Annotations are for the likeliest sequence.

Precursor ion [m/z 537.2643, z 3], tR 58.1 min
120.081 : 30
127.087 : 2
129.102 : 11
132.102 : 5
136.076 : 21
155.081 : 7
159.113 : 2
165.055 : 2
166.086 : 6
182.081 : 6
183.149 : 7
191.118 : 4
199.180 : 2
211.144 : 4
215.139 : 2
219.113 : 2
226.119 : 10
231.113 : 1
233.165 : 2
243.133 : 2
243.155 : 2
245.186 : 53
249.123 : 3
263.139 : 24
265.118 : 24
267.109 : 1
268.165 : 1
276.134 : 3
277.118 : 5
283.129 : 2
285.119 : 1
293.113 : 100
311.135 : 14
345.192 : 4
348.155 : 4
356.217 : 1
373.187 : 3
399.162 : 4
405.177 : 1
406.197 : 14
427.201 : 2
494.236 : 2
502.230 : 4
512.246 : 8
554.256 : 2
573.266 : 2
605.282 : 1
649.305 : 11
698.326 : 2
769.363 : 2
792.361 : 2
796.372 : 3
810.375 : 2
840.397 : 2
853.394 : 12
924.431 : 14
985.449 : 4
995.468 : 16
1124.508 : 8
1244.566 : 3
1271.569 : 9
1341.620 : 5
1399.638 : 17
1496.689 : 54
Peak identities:
285.119 y_2+ +EH
399.162 y_3+ +N
512.246 y_4+ +L
649.305 y_5+ +H
796.372 y_6+ +F
853.394 y_7+ +G
427.201 y_7++
924.431 y_8+ +A
995.468 y_9+ +A
1124.508 y_10+ +E
1271.569 y_11+ +F
1399.638 y_13+ +GA
1496.689 y_14+ +P
211.144 b_2+ +LP
268.165 b_3+ +G
267.109 y_2-H2O+
494.236 y_4-H2O+
183.149 a_2+
226.119 int. PGA
276.134 int. GAF
348.155 int. AFE
373.187 int. PGAF
405.177 int. GAFE
502.230 int. PGAFE
573.266 int. PGAFEA
120.081 Imm-F
Interpretation: LPGAFEAAGFHLNEH
Probability: 0.99
PTMs: none
Calculated monoisotopic mass: 1608.7685 Da
Precursor error: +1.6 ppm
Bond coverage: 13 of 14
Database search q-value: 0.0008
Protein match: Calpain small subunit 1 (CAPNS1, P04632)
Protein positions: 194-208
Taxon: Homo sapiens
Residues whose order the peaks leave open: E14-H15

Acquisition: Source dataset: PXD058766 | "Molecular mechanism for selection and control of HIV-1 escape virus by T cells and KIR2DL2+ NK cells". The study covers Homo sapiens and Human immunodeficiency virus 1. Experimental condition: strain: CD4.221-C*12:02; material: B lymphoblastoid cells; treatment: HIV-1 NL4-3 PolV472A infection; genotype: virus Pol V472A mutant; time: 3 days post infection; extract: HLA class I peptides (W6/32 immunoprecipitation); fraction: odd fraction pool. No digest: the peptides were measured without adding a protease. Acquisition was done on Q Exactive HF.